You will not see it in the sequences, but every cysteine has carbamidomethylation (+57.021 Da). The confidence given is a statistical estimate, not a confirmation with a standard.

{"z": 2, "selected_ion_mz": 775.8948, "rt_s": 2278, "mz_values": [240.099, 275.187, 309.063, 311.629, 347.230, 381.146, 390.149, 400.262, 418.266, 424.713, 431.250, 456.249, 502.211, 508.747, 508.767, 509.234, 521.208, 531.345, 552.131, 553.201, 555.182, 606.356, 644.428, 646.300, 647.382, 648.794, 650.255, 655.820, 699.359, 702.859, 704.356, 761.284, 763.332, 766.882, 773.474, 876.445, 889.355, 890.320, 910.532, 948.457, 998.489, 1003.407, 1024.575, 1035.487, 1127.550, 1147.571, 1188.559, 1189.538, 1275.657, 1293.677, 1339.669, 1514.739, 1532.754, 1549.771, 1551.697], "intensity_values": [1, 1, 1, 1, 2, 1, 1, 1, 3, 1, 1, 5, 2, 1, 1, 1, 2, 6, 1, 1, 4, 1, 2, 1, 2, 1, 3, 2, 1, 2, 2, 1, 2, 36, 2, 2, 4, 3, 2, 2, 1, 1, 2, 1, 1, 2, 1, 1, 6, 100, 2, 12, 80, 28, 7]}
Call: QEPGDNHEILASLK
Confidence in the match: firm, 99%
Mass error: +0.9 ppm
Intensity explained: 51%
Bonds covered: 9 of 13
Precursor neutral mass: 1549.775 Da
Matched peaks:
m/z 347.230: y3
m/z 418.266: y4
m/z 531.345: y5
m/z 644.428: y6
m/z 773.474: y7
m/z 910.532: y8
m/z 1024.575: y9
m/z 1293.677: y12
m/z 646.300: b12++
m/z 1275.657: y12-H2O
m/z 702.859: y13-H2O++
m/z 240.099: b2-H2O
m/z 761.284: b7-NH3
m/z 381.146: b7-NH3++
m/z 889.355: b8-H2O
m/z 890.320: b8-NH3
m/z 1003.407: b9-NH3
m/z 502.211: b9-NH3++
m/z 766.882: prec-H2O++
m/z 521.208: int PGDNH
m/z 650.255: int PGDNHE

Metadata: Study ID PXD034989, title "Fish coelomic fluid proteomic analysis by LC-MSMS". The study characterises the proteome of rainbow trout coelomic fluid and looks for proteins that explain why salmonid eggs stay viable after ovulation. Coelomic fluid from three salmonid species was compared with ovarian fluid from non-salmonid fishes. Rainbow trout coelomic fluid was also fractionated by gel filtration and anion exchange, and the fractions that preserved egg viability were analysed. Whole fluids stacked on NuPAGE gel and in-gel trypsin digested; HPLC fractions digested in solution. nanoLC on Aurora C18 column with 120 min (fluids) or 40 min (fractions) gradient, timsTOF Pro PASEF DDA. Peptides were produced with trypsin as the protease. Note that the instrument was timsTOF Pro.